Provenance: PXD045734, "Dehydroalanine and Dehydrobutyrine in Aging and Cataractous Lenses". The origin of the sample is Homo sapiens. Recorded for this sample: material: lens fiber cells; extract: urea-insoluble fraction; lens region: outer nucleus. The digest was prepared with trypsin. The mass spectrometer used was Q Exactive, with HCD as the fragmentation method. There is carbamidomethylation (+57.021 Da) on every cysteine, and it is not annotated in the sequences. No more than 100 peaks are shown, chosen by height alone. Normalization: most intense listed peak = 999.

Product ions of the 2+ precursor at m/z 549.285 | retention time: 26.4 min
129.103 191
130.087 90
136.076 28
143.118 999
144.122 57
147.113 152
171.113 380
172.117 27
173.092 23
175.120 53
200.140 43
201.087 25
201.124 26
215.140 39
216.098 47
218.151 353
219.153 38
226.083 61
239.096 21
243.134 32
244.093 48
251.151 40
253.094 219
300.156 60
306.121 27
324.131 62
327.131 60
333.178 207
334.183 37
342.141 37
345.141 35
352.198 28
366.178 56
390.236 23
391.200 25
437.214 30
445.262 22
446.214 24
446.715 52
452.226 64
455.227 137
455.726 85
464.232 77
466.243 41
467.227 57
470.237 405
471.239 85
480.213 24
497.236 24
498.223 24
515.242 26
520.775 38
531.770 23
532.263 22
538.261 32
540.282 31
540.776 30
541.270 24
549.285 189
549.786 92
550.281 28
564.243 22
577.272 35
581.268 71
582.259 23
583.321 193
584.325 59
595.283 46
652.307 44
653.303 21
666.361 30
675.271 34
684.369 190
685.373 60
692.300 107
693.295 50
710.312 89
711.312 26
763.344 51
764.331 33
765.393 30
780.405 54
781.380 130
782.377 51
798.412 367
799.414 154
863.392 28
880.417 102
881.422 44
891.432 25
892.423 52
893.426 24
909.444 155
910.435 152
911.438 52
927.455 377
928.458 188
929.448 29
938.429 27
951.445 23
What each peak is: 147.113 is y1; 218.151 is y2; 333.178 is y3; 470.237 is y4; 583.321 is y5; 684.369 is y6; 798.412 is y7; 927.455 is y8; 464.232 is y8++; 520.775 is y9++; 171.113 is b2; 300.156 is b3; 515.242 is b5; 765.393 is b7; 880.417 is b8; 129.103 is y1-H2O; 130.087 is y1-NH3; 200.140 is y2-H2O; 201.124 is y2-NH3; 452.226 is y4-H2O; 666.361 is y6-H2O; 780.405 is y7-H2O; 781.380 is y7-NH3; 391.200 is y7-NH3++; 909.444 is y8-H2O; 910.435 is y8-NH3; 455.227 is y8-H2O++; 497.236 is b5-H2O; 498.223 is b5-NH3; 863.392 is b8-NH3; 467.227 is b9-H2O++; 143.118 is a2; 540.282 is precursor-H2O++; 540.776 is precursor-NH3++; 549.285 is precursor++; 215.140 is internal TL; 216.098 is internal NT; 226.083 is internal EN-H2O; 243.134 is internal LE; 244.093 is internal EN; 251.151 is internal LH; 253.094 is internal HD; 324.131 is internal HDA; 327.131 is internal ENT-H2O; 345.141 is internal ENT; 352.198 is internal TLH; 366.178 is internal LHD; 437.214 is internal LHDA; 466.243 is internal NTLH; 144.122 is a2 M+1; 172.117 is b2 M+1; 219.153 is y2 M+1; 334.183 is y3 M+1; 455.726 is y8-H2O++ M+1; 471.239 is y4 M+1; 549.786 is precursor++ M+1; 584.325 is y5 M+1; 685.373 is y6 M+1; 782.377 is y7-NH3 M+1; 799.414 is y7 M+1; 881.422 is b8 M+1; 911.438 is y8-NH3 M+1; 928.458 is y8 M+1
Candidate: GLENTLHDAK - 99%
PTMs: none
Molecular formula: C46H76N14O17
Theoretical neutral mass: 1096.5513 Da
Matched intensity: 85%
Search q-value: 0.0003
Protein match: Phakinin (BFSP2, Q13515)
Organism: Homo sapiens
Precursor neutral mass: 1096.555 Da